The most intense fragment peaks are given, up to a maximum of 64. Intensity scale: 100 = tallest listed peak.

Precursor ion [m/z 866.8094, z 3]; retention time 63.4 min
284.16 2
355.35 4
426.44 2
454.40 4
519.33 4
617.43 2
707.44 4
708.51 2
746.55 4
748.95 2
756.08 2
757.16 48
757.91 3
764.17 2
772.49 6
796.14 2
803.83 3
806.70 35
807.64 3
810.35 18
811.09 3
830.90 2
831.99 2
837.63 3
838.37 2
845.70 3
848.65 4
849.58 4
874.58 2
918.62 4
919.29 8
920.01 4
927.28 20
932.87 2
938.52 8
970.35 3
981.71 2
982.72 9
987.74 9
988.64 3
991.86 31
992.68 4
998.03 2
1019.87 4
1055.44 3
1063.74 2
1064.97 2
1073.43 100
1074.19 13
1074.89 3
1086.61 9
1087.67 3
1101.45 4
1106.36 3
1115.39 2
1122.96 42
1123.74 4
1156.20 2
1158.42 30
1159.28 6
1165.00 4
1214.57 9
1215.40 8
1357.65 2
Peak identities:
757.16: y13(2+)
806.70: y14(2+) +V
927.28: y16(2+) +QL
991.86: y17(2+) +E
1073.43: y18(2+) +Y
1122.96: y19(2+) +V
1158.42: y20(2+) +A
810.35: y21(3+) +L
284.16: b3 +AVL
355.35: b4 +A
454.40: b5 +V
617.43: b6 +Y
746.55: b7 +E
987.74: b9 +QL
1086.61: b10 +V
982.72: y17-H2O(2+)
1214.57: y21(2+) or y10-NH3
1087.67: b10+i
Peptide call: AVLAVYEQLVPALDQLRNTLDEK
Estimated probability: 0.99
Runners-up: n/a
Modifications: none; Intensity explained: 70%; Bond coverage: 8 of 22; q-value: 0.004; Source protein: Fumarate hydratase class II (fumC, P07343); Position in protein: 150-172; Taxon: Bacillus subtilis; Observed mass: 2597.406 Da; Residues the ladder does not order: A1-V2, Q8-L9, P11-K23

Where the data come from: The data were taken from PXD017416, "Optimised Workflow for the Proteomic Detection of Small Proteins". This one is from Bacillus subtilis subsp. subtilis str. 168. Recorded for this sample: strain: 168 trp+; material: cells (intracellular proteins); extract: Lys-C digest; method: LTQ Orbitrap Elite, CID. MS/MS fragmentation: CID. Expect fragment mass errors of up to 0.5 m/z.